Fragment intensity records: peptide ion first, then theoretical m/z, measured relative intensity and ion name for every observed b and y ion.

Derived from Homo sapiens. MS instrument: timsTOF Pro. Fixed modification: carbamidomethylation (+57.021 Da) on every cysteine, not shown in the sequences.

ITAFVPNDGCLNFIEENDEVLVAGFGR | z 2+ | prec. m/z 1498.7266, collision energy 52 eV
379.21	74	y3
433.24	12	b4
436.23	74	y4
507.27	48	y5
532.31	10	b5
606.34	100	y6
719.42	76	y7
743.41	79	b7
818.49	22	y8
858.44	10	b8
947.53	44	y9
1176.60	38	y11
1188.57	11	b11

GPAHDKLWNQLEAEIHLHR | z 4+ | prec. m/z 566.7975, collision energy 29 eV
281.66	61	y4^2+
312.18	27	y2
425.26	100	y3
438.25	64	y7^2+
453.24	88	b8^2+
478.20	30	b5
510.26	55	b9^2+
559.31	50	y9^2+
562.32	69	y4
606.30	29	b6
675.40	100	y5
680.36	59	y11^2+
695.35	48	b12^2+
719.38	74	b7
730.87	39	b13^2+
773.40	56	y12^2+
795.39	31	b14^2+
875.48	15	y7
893.99	27	y14^2+
951.50	34	y15^2+
1019.51	12	b9

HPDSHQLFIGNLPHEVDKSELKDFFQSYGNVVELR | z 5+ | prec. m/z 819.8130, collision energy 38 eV
235.12	35	b2
287.62	26	b5^2+
288.20	43	y2
350.15	17	b3
351.65	100	b6^2+
408.19	90	b7^2+
417.25	16	y3
437.18	20	b4
475.26	33	y8^2+
481.73	52	b8^2+
516.31	64	y4
538.27	45	b9^2+
566.78	17	b10^2+
574.24	63	b5
582.80	17	y10^2+
615.38	49	y5
623.80	33	b11^2+
656.34	15	y11^2+
680.34	18	b12^2+
702.30	22	b6
728.87	17	b13^2+
729.43	33	y6
729.87	32	y12^2+
786.45	79	y7
787.39	11	y13^2+
797.40	7	b14^2+
815.38	23	b7
851.43	9	y14^2+
907.98	21	y15^2+
911.46	12	b16^2+
949.51	39	y8
962.45	14	b8
968.97	21	b17^2+
972.50	12	y16^2+
1016.01	9	y17^2+
1036.54	39	y9
1075.53	16	b9
1076.53	7	b19^2+
1080.06	12	y18^2+
1137.57	18	y19^2+
1141.05	10	b20^2+
1164.60	15	y10
1187.11	10	y20^2+
1197.60	13	b21^2+
1246.60	6	b11
1251.63	13	y21^2+
1311.67	13	y11
1320.16	14	y22^2+
1368.69	17	y23^2+
1425.23	21	y24^2+

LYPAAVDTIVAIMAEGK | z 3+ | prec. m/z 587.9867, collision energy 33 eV
277.15	27	b2
333.18	64	y3
404.21	45	y4
445.24	22	b4
516.28	34	b5
535.25	72	y5
615.35	15	b6
648.34	41	y6
719.38	100	y7
730.38	5	b7
818.44	70	y8
831.42	24	b8
944.51	5	b9
1032.58	20	y10

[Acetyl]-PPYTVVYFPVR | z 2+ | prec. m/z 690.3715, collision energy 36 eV
371.24	70	y3
400.19	28	b3
501.23	43	b4
518.31	57	y4
600.30	41	b5
681.37	100	y5
699.37	9	b6
780.44	56	y6
862.43	9	b7
879.51	64	y7
980.56	9	y8
1106.56	53	b9

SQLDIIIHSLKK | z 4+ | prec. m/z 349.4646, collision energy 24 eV
216.10	100	b2
275.21	88	y2
306.70	82	y5^2+
329.18	40	b3
388.29	28	y3
444.21	80	b4
475.32	70	y4
476.32	75	y8^2+
612.38	60	y5
725.47	12	y6
838.55	48	y7

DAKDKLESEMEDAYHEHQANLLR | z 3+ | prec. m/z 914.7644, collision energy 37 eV
430.19	31	b4
558.29	12	b5
559.30	52	y9^2+
671.37	27	b6
676.35	59	y11^2+
714.43	35	y6
800.41	52	b7
851.48	66	y7
863.90	63	y14^2+
946.40	93	b16^2+
971.94	84	y16^2+
980.53	43	y8
1036.46	82	y17^2+
1093.00	100	y18^2+
1117.59	46	y9
1147.53	59	b10
1214.56	66	y20^2+
1284.59	90	b22^2+
1391.60	30	b12

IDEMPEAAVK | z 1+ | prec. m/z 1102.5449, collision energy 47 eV
358.16	48	b3
489.20	43	b4
614.35	31	y6
745.39	60	y7
786.33	40	b7
857.37	45	b8
874.43	100	y8
956.44	44	b9
989.46	10	y9

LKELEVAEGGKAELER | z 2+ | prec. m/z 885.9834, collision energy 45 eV
371.23	75	b3
484.31	47	b4
546.29	11	y4
613.36	60	b5
617.33	93	y5
712.42	100	b6
745.42	30	y6
783.46	23	b7
802.44	12	y7
859.46	14	y8
912.50	59	b8
988.51	23	y9
1059.54	32	y10
1158.61	27	y11
1287.65	12	y12